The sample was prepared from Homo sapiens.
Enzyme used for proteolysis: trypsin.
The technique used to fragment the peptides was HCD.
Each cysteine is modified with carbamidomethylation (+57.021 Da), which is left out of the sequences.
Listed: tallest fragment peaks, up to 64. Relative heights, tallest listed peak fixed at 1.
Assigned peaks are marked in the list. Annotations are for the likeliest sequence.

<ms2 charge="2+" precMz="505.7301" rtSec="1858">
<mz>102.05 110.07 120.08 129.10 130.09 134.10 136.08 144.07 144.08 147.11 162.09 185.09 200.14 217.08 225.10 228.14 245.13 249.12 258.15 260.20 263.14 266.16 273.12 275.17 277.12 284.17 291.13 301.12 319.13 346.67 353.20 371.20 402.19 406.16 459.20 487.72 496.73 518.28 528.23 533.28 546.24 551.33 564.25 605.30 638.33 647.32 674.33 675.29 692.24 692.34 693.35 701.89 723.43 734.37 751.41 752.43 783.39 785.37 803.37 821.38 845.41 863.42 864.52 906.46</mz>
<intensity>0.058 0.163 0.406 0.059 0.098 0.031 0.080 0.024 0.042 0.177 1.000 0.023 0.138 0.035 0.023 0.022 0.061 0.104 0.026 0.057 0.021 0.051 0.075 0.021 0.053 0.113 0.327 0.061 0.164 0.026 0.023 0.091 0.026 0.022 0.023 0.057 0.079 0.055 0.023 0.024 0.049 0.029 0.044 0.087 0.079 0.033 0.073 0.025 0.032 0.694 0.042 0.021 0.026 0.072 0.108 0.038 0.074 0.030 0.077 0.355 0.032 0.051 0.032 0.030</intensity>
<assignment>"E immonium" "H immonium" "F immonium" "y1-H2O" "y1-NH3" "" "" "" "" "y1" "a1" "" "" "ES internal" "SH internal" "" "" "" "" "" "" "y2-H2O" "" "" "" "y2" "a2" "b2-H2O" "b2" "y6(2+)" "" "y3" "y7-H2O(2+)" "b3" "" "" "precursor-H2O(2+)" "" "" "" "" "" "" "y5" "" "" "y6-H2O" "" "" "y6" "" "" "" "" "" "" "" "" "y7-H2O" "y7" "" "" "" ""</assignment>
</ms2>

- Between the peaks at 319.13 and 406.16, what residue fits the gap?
  Observed 87.03, residue mass 87.03, matched to serine (S).

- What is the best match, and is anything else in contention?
  1. (ac)-FESSFSHK, 99%

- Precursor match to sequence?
  Since the calculated m/z is 505.7325, the error works out to -4.8 ppm.